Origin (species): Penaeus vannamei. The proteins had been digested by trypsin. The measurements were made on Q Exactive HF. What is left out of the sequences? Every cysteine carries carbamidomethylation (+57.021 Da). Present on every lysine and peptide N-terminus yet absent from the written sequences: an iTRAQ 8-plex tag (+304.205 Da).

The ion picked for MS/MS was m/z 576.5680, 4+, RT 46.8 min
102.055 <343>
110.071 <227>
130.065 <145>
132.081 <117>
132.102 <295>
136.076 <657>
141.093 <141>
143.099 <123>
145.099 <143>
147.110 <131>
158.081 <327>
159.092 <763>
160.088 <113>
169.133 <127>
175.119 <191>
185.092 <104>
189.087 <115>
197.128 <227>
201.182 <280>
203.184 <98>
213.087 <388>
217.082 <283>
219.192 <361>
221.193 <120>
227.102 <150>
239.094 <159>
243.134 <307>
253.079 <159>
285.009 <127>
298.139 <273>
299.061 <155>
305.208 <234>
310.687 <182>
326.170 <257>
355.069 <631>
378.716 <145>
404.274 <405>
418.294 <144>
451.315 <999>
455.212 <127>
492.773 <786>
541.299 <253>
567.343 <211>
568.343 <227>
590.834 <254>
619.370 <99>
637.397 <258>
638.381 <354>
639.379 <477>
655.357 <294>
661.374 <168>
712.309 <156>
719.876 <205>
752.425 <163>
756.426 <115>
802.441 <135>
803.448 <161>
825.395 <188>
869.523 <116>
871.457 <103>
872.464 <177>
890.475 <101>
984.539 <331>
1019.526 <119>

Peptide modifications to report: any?
No modifications to list.

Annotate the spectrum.
y1 +K 451.32
y2 +W 637.40
y3 +D 752.43
b1 +L 418.29
b3 +SN 619.37
b4 +H 756.43
b4(2+) 378.72
b5 +L 869.52
b6 +D 984.54
b6(2+) 492.77
b7(2+) +P 541.30
b8(2+) +V 590.83
b9(2+) +E 655.36
b10(2+) +E 719.88
y2-NH3(2+) 310.69
int. LDP 326.17
int. PVEE 455.21
imm E 102.06
imm H 110.07
imm W 159.09

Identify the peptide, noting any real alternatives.
  LSNHLDPVEELDWK (prob. 0.99)

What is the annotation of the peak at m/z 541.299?
The ion b7(2+) accounts for m/z 541.299: the first 7 residues (LSNHLDP), charge 2+.

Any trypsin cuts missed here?
Missed sites: 0.

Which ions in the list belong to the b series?
b1, b3, b4, b5, b6, b7, b8, b9 and b10.

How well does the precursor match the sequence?
m/z calculated: 576.5677. Resulting error: +0.4 ppm.